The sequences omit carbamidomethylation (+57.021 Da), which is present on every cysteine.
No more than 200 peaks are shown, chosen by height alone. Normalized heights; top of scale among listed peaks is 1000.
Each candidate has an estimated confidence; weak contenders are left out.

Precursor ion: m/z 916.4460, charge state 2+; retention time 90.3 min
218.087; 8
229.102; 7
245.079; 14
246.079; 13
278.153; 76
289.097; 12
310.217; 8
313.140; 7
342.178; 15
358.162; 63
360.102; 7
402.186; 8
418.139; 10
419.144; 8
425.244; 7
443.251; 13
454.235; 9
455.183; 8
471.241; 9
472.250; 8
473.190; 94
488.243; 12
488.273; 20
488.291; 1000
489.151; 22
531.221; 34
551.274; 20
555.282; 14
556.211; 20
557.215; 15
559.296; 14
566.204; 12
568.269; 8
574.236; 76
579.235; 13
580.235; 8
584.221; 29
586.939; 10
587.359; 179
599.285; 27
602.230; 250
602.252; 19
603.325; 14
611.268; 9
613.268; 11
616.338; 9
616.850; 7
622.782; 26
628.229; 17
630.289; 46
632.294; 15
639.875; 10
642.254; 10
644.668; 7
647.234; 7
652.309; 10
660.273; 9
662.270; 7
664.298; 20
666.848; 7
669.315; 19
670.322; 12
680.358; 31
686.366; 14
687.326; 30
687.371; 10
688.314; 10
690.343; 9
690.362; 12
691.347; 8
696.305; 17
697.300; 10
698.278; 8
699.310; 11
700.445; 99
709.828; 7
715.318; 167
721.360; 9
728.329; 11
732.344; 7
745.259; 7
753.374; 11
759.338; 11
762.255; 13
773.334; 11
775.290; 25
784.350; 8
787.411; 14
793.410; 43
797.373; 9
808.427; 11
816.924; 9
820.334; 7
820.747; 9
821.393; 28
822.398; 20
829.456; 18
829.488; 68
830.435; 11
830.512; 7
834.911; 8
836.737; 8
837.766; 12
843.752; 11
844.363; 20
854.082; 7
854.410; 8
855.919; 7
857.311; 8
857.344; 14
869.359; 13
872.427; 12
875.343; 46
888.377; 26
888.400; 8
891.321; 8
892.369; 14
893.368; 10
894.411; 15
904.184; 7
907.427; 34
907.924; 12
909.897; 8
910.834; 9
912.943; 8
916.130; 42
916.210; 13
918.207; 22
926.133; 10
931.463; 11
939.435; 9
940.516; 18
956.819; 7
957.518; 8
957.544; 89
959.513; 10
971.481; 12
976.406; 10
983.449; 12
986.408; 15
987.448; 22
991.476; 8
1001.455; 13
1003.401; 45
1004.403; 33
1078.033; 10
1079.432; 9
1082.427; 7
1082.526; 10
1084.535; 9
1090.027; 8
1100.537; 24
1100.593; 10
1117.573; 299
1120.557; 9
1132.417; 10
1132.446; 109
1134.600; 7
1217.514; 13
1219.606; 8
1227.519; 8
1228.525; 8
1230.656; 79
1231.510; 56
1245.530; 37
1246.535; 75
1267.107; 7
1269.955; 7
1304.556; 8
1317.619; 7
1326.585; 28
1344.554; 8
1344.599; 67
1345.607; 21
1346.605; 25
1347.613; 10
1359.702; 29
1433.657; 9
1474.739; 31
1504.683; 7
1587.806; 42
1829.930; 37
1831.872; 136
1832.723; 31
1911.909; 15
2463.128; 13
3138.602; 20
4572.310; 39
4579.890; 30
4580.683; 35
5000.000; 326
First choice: DEIDEICQELVPIMK - 99%
PTMs: only the fixed ones
Molecular formula: C78H130N18O28S2
Theoretical neutral mass: 1830.8743 Da
Intensity explained: 59%
Bond coverage: 11 of 14
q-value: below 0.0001
Precursor neutral mass: 1830.877 Da
Residues the ladder does not order: D1-E2, P12-I13, M14-K15
Fragment assignments:
| m/z | ion |
|---|---|
| 245.079 | b2 |
| 278.153 | y2 |
| 289.097 | internal CQ |
| 358.162 | b3 |
| 418.139 | internal CQE |
| 455.183 | b4-H2O |
| 473.190 | b4 |
| 488.291 | y4 |
| 531.221 | internal EICQ |
| 559.296 | y9++ |
| 574.236 | a5 |
| 584.221 | b5-H2O |
| 587.359 | y5 |
| 602.230 | b5 |
| 680.358 | y11++ |
| 700.445 | y6 |
| 715.318 | b6 |
| 829.488 | y7 |
| 857.344 | b7-H2O |
| 875.343 | b7 |
| 940.516 | y8-NH3 |
| 957.544 | y8 |
| 1003.401 | b8 |
| 1004.403 | b8 M+1 |
| 1100.537 | y9-NH3 |
| 1117.573 | y9 |
| 1132.446 | b9 |
| 1227.519 | b10-H2O |
| 1228.525 | b10-H2O M+1 |
| 1230.656 | y10 |
| 1245.530 | b10 |
| 1326.585 | b11-H2O |
| 1344.599 | b11 |
| 1345.607 | b11 M+1 |
| 1346.605 | b11 M+2 |
| 1347.613 | b11 M+3 |
| 1359.702 | y11 |
| 1474.739 | y12 |
| 1587.806 | y13 |
| 1831.872 | prec |

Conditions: Derived from Adineta vaga. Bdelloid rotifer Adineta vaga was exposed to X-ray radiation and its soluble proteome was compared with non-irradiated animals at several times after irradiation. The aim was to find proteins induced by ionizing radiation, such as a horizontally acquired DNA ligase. The sample was digested using trypsin. The mass spectrometer was timsTOF Pro.